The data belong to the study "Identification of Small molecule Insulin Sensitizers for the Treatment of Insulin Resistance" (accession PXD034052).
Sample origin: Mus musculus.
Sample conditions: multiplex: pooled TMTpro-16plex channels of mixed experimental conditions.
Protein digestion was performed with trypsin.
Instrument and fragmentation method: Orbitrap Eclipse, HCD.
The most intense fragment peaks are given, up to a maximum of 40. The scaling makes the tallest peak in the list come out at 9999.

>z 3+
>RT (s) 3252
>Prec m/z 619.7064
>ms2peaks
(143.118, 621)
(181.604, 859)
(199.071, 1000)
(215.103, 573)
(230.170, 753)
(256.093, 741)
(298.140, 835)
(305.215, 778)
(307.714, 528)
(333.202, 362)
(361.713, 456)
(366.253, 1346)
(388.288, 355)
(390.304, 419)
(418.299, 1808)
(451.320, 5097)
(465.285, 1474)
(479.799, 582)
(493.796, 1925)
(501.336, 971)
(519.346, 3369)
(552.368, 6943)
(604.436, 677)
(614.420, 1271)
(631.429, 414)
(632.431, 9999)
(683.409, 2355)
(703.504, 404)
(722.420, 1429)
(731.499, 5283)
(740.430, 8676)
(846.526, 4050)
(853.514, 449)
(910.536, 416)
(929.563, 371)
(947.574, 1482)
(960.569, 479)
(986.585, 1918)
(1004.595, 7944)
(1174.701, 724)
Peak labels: 451.320 = y1, 552.368 = y2, 683.409 = y3, 740.430 = y4, 853.514 = y5, 910.536 = y6, 418.299 = b1, 519.346 = b2, 632.431 = b3, 731.499 = b4, 846.526 = b5, 947.574 = b6, 1004.595 = b7, 1174.701 = b9, 333.202 = y3-H2O++, 722.420 = y4-H2O, 361.713 = y4-H2O++, 501.336 = b2-H2O, 614.420 = b3-H2O, 929.563 = b6-H2O, 986.585 = b7-H2O, 390.304 = a1, 604.436 = a3, 703.504 = a4, 215.103 = int(VD), 305.215 = tag ion
Proposed peptide: [TMTpro]-LTIVDTGIGMTK[TMTpro]
Match probability: 0.50
Lower-ranked matches: [TMTpro]-LTLVDTGIGMTK[TMTpro], probability 0.50
Neutral mass: 1856.097 Da